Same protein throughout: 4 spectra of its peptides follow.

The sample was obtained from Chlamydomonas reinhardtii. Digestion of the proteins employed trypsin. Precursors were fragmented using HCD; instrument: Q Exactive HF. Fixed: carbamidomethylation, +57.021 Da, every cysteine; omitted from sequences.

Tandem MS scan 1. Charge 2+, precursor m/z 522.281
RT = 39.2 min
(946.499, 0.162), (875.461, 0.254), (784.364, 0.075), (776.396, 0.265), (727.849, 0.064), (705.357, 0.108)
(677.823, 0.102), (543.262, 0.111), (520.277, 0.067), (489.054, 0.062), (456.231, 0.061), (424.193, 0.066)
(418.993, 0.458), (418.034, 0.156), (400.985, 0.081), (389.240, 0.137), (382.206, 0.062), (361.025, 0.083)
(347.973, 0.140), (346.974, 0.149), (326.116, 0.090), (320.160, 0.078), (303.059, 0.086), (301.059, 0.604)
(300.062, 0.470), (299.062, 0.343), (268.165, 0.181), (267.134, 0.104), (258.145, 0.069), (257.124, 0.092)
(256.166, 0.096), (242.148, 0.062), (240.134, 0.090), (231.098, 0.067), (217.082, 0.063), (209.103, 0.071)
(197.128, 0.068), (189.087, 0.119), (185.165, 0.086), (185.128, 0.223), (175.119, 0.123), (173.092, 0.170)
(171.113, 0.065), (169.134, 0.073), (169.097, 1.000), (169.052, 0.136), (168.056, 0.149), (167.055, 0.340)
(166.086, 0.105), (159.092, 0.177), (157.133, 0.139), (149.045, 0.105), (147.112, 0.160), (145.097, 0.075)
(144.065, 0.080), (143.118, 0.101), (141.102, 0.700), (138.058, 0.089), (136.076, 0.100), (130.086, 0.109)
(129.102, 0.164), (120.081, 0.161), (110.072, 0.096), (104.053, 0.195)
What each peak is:
imm(M)	104.053
y1-H2O	129.102
y1-NH3	130.086
a2	141.102
y1	147.112
b2	169.097
AVA internal	242.148
AAN internal	257.124
y2-H2O	258.145
b3	268.165
y3	389.240
y4	520.277
y6	705.357
y7	776.396
y8	875.461
y9	946.499
Ranking:
* PAVAANMLEK: 99%

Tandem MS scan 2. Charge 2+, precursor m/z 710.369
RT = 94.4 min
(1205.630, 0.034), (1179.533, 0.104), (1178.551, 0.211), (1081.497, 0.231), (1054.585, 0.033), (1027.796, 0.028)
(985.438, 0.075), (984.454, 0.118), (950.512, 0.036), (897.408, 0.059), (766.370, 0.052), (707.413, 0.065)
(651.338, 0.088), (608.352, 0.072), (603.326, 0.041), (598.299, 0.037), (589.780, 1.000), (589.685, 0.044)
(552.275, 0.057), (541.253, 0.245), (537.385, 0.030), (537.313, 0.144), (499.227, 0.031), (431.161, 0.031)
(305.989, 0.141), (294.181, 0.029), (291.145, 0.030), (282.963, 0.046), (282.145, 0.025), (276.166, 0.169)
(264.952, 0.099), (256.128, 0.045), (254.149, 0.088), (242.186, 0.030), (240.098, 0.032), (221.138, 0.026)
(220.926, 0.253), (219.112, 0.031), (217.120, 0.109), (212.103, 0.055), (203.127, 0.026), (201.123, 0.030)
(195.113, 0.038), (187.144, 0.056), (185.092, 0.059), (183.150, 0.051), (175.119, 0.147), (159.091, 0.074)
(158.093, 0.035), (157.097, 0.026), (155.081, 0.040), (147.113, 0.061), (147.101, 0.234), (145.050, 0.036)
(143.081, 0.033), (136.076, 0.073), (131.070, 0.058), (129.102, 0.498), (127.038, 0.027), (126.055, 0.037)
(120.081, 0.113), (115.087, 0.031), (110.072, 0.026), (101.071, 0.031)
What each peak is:
imm(F)	120.081
PS-CO internal	157.097
y1-NH3	158.093
y1	175.119
PS internal	185.092
PP internal	195.113
b2	242.186
y2	276.166
PPS internal	282.145
PSMD internal	431.161
y9++	541.253
y4	552.275
y10++	589.780
y5	651.338
y6	766.370
y7	897.408
y8	984.454
y9	1081.497
y10	1178.551
Ranking:
* LKPPSMDVFETR: 99%

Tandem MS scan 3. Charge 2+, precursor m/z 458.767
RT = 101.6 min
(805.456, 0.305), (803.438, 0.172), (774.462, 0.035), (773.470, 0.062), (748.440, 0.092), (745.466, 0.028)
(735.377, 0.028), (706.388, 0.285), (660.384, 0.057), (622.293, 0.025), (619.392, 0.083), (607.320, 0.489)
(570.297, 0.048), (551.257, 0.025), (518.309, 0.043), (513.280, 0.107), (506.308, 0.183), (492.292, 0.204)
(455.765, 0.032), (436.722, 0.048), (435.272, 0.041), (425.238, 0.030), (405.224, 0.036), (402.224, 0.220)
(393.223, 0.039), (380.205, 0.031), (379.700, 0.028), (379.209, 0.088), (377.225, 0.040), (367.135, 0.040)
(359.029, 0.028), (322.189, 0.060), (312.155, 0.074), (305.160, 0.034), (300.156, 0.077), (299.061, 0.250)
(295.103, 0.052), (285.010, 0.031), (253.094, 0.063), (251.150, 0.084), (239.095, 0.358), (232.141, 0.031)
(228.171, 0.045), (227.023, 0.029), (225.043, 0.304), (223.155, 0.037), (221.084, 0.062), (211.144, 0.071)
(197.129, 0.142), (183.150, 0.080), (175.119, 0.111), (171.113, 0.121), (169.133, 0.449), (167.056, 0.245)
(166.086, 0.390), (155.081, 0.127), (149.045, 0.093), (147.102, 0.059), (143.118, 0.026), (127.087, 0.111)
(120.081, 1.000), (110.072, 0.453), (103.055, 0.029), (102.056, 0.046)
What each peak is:
imm(F)	120.081
y1	175.119
a2	183.150
b2	211.144
y2	232.141
PVD internal	312.155
y3	379.209
y7-H2O++	393.223
y7++	402.224
b4	425.238
y4	492.292
y5	607.320
y6	706.388
y7	803.438
Ranking:
* IPVDLFGR: 99%

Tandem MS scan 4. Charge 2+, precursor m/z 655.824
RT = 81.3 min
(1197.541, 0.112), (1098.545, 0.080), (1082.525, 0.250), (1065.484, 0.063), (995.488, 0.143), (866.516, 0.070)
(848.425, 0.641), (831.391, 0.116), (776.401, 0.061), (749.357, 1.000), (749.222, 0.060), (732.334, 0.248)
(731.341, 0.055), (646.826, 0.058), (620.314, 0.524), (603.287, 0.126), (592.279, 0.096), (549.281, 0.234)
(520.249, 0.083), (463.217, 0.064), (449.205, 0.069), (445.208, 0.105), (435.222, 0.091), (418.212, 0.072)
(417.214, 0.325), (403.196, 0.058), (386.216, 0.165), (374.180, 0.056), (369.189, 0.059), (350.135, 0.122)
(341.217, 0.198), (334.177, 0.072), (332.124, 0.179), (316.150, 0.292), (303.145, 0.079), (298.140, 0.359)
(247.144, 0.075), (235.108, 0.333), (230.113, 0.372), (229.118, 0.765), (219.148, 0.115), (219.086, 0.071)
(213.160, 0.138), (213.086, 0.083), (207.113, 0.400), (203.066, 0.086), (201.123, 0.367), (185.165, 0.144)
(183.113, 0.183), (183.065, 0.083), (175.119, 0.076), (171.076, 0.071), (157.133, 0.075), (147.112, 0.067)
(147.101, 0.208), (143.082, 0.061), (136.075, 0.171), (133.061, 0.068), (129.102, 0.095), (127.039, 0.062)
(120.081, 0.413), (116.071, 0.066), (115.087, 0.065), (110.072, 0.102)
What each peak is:
imm(F)	120.081
y1	133.061
imm(Y)	136.075
a2	201.123
DS internal	203.066
SF-CO internal	207.113
y2-NH3	213.086
FV-CO internal	219.148
b2	229.118
y2	230.113
SF internal	235.108
FV internal	247.144
b3-H2O	298.140
b3	316.150
DSF-H2O internal	332.124
SFV internal	334.177
DSF internal	350.135
y3-NH3	369.189
y3	386.216
a4	435.222
b4-H2O	445.208
DSFV internal	449.205
b4	463.217
EAYR internal	520.249
y4	549.281
y5-NH3	603.287
y5	620.314
y6-H2O	731.341
y6-NH3	732.334
y6	749.357
y7-NH3	831.391
y7	848.425
y8	995.488
y9	1082.525
y10	1197.541
Ranking:
* LDSFVEAYRPN: 99%

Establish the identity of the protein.
adenylate kinase (CHLRE_12g519950v5, A0A2K3D425).